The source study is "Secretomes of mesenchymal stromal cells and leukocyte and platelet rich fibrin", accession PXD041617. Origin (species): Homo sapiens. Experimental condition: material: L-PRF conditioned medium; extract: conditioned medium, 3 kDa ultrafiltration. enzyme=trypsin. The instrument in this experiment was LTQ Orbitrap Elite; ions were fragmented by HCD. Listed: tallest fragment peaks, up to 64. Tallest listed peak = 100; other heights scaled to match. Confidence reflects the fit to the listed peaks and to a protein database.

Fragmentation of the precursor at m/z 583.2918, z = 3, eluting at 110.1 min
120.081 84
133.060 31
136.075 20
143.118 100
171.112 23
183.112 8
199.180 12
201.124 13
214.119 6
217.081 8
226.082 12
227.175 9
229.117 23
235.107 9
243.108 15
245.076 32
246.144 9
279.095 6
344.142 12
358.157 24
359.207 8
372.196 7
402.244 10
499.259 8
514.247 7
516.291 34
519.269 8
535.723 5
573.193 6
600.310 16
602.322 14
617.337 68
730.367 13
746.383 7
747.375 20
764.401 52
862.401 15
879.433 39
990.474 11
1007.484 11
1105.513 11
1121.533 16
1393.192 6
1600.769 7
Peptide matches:
1) GLIDEVNQDFTNRIN 99%
Error: -0.1 ppm
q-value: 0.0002
Source protein: Fibrinogen alpha chain (FGA, P02671)
Residues: 72-86
Organism: Homo sapiens
Observed mass: 1746.854 Da
Termini: one end was not made by the enzyme
Annotated peaks:
133.060  y1 +N
246.144  y2 +I
402.244  y3 +R
516.291  y4 +N
617.337  y5 +T
764.401  y6 +F
879.433  y7 +D
1007.484  y8 +Q
1121.533  y9 +N
171.112  b2 +GL
229.117  y2-NH3
499.259  y4-NH3
600.310  y5-NH3
746.383  y6-H2O
747.375  y6-NH3
862.401  y7-NH3
990.474  y8-NH3
143.118  a2
199.180  int(LI-CO)
214.119  int(VN)
217.081  int(DE-CO)
227.175  int(LI)
243.108  int(NQ)
245.076  int(DE)
344.142  int(DEV)
358.157  int(IDE)
372.196  int(TNR)
519.269  int(FTNR)
120.081  imm(F)